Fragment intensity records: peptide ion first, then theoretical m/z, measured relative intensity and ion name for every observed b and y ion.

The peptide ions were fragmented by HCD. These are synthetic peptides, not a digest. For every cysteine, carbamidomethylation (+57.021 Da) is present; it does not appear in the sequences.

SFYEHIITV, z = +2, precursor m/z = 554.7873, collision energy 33
110.071 190 imm H
118.086 390 y1
219.134 999 y2
235.108 260 b2
332.640 30 b5++
398.171 40 b3
527.214 70 b4
582.361 60 y5
664.273 969 b5
711.404 20 y6
777.357 879 b6
874.467 100 y7
890.441 280 b7
991.488 50 b8

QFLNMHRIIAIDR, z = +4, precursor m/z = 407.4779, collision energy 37
175.119 999 y1
290.146 260 y2
294.179 40 y5++
331.870 30 y8+++
403.230 240 y3
428.772 140 y7++
474.267 390 y4
497.301 380 y8++
562.821 240 y9++
587.351 210 y5
619.843 340 y10++
676.385 70 y11++
700.435 220 y6

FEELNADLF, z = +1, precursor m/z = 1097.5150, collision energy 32
166.086 40 y1
277.118 949 b2
279.170 60 y2
406.161 999 b3
519.245 200 b4
633.288 110 b5
704.325 260 b6
819.352 100 b7
932.436 40 b8

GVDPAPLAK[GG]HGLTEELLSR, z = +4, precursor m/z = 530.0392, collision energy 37
157.097 739 b2
175.119 350 y1
188.121 20 y3++
244.663 30 y4++
262.151 390 y2
272.124 200 b3
369.177 50 b4
375.235 769 y3
440.214 40 b5
488.319 500 y4
537.267 40 b6
559.981 170 y14+++
577.812 300 y10++
617.362 350 y5
698.881 230 y11++
734.399 430 y12++
746.404 390 y6
790.941 310 y13++
839.468 999 y14++
847.452 470 y7
874.986 220 y15++
960.536 170 y8
1017.557 809 y9
1154.616 599 y10
1396.754 60 y11
1467.791 50 y12

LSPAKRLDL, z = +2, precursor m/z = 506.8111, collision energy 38
132.102 30 y1
201.123 160 b2
247.129 30 y2
358.227 50 y6++
383.750 30 b7++
406.753 839 y7++
441.264 40 b8++
450.269 200 y8++
516.314 110 y4
644.409 480 y5
653.409 10 b6
715.446 999 y6
812.499 889 y7
881.520 10 b8
899.531 130 y8

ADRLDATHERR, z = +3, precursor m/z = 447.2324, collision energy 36
166.114 470 y2++
175.119 789 y1
187.071 110 b2
230.635 30 y3++
286.145 70 b5++
299.164 140 y4++
331.220 140 y2
343.172 190 b3
349.688 70 y5++
385.207 999 y6++
440.717 50 b8++
442.720 160 y7++
456.257 80 b4
460.263 90 y3
499.262 190 y8++
571.283 749 b5
583.289 70 b10++
597.322 70 y4
642.321 200 b6
743.368 160 b7
1009.470 30 b9

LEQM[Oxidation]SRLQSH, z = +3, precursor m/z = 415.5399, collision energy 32
156.077 999 y1
243.109 350 y2
243.134 120 b2
320.680 10 y5++
364.196 50 y6++
371.167 30 y3
437.714 80 y7++
484.251 60 y4
501.743 110 y8++
566.264 170 y9++
640.353 20 y5
727.385 140 y6
761.361 30 b6
874.420 70 y7

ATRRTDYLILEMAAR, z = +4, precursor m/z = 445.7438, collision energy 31
175.119 180 y1
224.620 30 y4++
246.156 140 y2
317.193 430 y3
351.188 370 b6++
432.720 270 b7++
448.234 569 y4
489.262 829 b8++
545.804 999 b9++
577.276 350 y5
602.346 400 b10++
666.867 350 b11++
690.360 70 y6
701.369 10 b6
732.387 20 b12++
977.516 20 b8

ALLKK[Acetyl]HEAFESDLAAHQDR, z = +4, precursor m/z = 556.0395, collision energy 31
175.119 110 y1
185.128 150 b2
278.135 120 y4++
290.146 20 y2
313.654 90 y5++
349.172 60 y6++
367.240 100 b6++
405.714 120 y7++
418.204 140 y3
431.761 140 b7++
463.228 20 y8++
467.279 70 b8++
506.744 120 y9++
555.263 180 y4
556.298 999 b15+++
571.265 70 y10++
599.283 110 y15+++
626.300 180 y5
641.982 160 y16+++
644.799 170 y11++
679.676 330 y17+++
697.338 210 y6
706.364 290 b12++
744.839 90 y13++
762.906 80 b13++
798.425 40 b14++
810.422 30 y7
898.422 60 y15++
1012.481 80 y9

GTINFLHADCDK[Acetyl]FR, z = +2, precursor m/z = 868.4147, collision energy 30
159.076 30 b2
175.119 80 y1
272.160 30 b3
322.187 30 y2
386.203 90 b4
492.293 240 y3
533.272 140 b5
545.740 350 y8++
602.282 100 y9++
607.320 40 y4
646.356 40 b6
675.817 120 y10++
732.838 240 y11++
767.350 250 y5
783.415 160 b7
789.380 120 y12++
839.904 20 y13++
854.452 80 b8
882.377 290 y6
953.415 679 y7
969.479 50 b9
1090.474 999 y8
1203.557 390 y9
1244.536 60 b11
1350.626 110 y10
1414.642 20 b12
1464.669 90 y11
1561.710 10 b13

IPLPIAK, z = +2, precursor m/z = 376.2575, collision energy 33
147.113 140 y1
211.144 400 b2
214.647 20 y4++
218.150 340 y2
319.715 160 y6++
324.228 30 b3
331.234 50 y3
421.281 40 b4
428.287 999 y4
541.371 190 y5
638.424 250 y6

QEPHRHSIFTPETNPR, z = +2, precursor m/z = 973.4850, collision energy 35
175.119 125 y1
272.172 250 y2
487.262 375 y4
648.321 125 b5
713.358 187 y6
727.879 62 y12++
814.405 125 y7
844.934 999 y14++
909.456 62 y15++
961.474 125 y8
1074.558 125 y9
1161.590 187 y10
1298.649 312 y11
1459.708 62 b12